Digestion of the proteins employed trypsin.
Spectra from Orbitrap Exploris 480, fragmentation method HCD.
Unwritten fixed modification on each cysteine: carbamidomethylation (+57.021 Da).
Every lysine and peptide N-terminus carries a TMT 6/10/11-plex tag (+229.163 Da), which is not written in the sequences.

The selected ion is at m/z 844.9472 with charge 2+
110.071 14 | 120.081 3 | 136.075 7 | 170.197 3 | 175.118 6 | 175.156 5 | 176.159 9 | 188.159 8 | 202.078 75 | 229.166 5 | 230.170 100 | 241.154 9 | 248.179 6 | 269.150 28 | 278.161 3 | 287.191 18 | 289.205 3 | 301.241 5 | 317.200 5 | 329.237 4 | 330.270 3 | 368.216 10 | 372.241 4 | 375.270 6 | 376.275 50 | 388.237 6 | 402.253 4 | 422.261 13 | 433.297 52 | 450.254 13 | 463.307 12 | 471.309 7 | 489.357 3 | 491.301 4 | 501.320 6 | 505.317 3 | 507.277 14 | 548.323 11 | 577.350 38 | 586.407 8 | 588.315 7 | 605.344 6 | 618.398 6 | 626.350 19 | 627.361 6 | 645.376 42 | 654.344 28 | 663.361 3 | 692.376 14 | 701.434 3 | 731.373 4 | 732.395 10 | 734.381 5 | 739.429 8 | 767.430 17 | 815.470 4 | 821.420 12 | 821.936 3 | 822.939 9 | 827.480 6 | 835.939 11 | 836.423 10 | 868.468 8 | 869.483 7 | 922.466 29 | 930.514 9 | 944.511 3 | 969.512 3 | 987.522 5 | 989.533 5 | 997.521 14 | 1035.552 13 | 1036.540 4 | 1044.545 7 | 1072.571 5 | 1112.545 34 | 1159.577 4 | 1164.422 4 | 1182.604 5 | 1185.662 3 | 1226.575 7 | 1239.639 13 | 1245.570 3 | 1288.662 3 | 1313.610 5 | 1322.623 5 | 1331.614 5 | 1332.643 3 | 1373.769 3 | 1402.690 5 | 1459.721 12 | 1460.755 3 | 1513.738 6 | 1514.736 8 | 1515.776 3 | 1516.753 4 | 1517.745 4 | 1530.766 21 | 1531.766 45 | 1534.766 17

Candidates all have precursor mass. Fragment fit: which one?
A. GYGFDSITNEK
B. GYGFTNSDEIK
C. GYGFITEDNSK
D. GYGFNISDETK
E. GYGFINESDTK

Select C (GYGFITEDNSK). Tally of matched b and y ions: 11 for A, 12 for B, 18 for C, 10 for D and 12 for E.

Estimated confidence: 99%
Labelled peaks: 120.081 = imm(F) | 136.075 = imm(Y) | 230.170 = tag ion | 287.191 = b1 | 376.275 = y1 | 422.261 = a2 | 450.254 = b2 | 463.307 = y2 | 507.277 = b3 | 577.350 = y3 | 626.350 = a4 | 654.344 = b4 | 692.376 = y4 | 739.429 = a5 | 767.430 = b5 | 821.420 = y5 | 835.939 = precursor-H2O++ | 868.468 = b6 | 922.466 = y6 | 997.521 = b7 | 1035.552 = y7 | 1112.545 = b8 | 1239.639 = y9 | 1313.610 = b10 | 1402.690 = y10